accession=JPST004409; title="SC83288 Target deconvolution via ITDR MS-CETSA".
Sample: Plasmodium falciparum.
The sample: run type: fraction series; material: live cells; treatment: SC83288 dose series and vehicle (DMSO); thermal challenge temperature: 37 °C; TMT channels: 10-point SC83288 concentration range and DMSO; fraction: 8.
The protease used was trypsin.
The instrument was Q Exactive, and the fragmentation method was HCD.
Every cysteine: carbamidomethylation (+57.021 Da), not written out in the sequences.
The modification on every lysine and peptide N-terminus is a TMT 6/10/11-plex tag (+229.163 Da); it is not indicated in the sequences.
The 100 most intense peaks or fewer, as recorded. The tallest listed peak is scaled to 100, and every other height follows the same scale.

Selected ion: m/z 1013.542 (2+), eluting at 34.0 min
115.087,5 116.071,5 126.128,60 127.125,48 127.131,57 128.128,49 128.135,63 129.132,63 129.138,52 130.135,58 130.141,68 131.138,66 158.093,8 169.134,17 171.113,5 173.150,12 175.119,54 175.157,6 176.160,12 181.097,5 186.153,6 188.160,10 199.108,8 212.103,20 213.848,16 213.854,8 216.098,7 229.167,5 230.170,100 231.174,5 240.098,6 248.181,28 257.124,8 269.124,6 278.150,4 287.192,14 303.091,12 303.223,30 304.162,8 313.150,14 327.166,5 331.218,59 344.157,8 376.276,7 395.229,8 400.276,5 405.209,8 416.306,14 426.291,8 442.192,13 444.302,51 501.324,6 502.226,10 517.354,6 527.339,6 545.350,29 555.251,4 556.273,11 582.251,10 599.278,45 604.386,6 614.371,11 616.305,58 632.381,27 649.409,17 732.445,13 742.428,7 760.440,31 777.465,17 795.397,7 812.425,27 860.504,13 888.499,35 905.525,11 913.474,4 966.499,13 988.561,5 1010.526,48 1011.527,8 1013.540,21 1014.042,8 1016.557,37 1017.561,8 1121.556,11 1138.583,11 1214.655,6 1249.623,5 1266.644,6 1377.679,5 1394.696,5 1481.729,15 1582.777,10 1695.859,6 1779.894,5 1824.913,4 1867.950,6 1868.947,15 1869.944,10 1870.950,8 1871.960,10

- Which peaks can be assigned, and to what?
  intact tag (230.170); reporter ion (130.141); reporter ion (131.138); reporter ion (129.132); reporter ion (128.135); reporter ion (126.128); b1 (331.218); y5 (616.305); reporter ion (130.135); reporter ion (127.131); y1 (175.119); reporter ion (129.138); b2 (444.302); reporter ion (128.128); reporter ion (127.125); y9 (1010.526); y5-NH3 (599.278); b7 (1016.557); b6 (888.499); b5 (760.440); a1 (303.223); b3 (545.350); y7 (812.425); b4 (632.381); parent++ (1013.540); int(PN) (212.103); y13 (1481.729); int(PNT) (313.150); a2 (416.306); int(PNTE) (442.192); a5 (732.445); a6 (860.504); y10-NH3 (1121.556); b4-H2O (614.371); y10 (1138.583); y4-NH3 (502.226); y14 (1582.777); int(PTPV) (395.229); b2-H2O (426.291); int(PT) (199.108); y3 (405.209); y1-NH3 (158.093); int(QQ) (257.124); y2 (304.162); b7 isotope (1017.561); int(SQQ) (344.157); y9 isotope (1011.527); parent++ isotope (1014.042); y7-NH3 (795.397); b5-H2O (742.428); int(SQ) (216.098); a3 (517.354); a4 (604.386); b3-H2O (527.339); b9 (1214.655); y11 (1266.644); y15 (1695.859); intact tag isotope (231.174); int(PT-H2O) (181.097); y12-NH3 (1377.679); int(QPT) (327.166); y11-NH3 (1249.623); a7 (988.561); y12 (1394.696); int(PT-CO) (171.113); y8 (913.474)

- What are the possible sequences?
  TLTSQQQPTPVPNTER
Estimated confidence: firm, 99%
Lower-ranked matches: -